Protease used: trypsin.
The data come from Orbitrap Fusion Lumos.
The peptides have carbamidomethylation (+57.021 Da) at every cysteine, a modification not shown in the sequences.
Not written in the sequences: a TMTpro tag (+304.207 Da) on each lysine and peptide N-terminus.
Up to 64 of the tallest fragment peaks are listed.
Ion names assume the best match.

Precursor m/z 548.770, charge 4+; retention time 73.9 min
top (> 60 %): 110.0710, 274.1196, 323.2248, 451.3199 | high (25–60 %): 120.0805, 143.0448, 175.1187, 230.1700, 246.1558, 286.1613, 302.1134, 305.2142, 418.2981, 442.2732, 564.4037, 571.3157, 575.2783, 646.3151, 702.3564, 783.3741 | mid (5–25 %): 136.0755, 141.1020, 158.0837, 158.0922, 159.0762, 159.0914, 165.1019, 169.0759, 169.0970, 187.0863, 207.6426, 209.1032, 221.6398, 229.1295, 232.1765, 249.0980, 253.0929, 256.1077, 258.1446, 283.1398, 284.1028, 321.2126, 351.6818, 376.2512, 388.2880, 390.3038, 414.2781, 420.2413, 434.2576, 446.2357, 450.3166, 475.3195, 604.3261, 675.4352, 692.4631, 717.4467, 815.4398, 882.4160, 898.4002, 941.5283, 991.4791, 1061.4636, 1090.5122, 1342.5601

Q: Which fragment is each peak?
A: 110.0710 -> imm H, 136.0755 -> imm Y, 158.0922 -> y(1)-17, 159.0914 -> imm W, 175.1187 -> y(1), 229.1295 -> y(2)-17, 246.1558 -> y(2), 305.2142 -> cleaved tag, 420.2413 -> b(1), 446.2357 -> y(4), 575.2783 -> y(5), 646.3151 -> y(6), 783.3741 -> y(7), 898.4002 -> y(8), 1061.4636 -> y(9), 1342.5601 -> y(12)-18

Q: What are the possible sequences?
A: DWILPSDYDHAEAEAR, probability 99%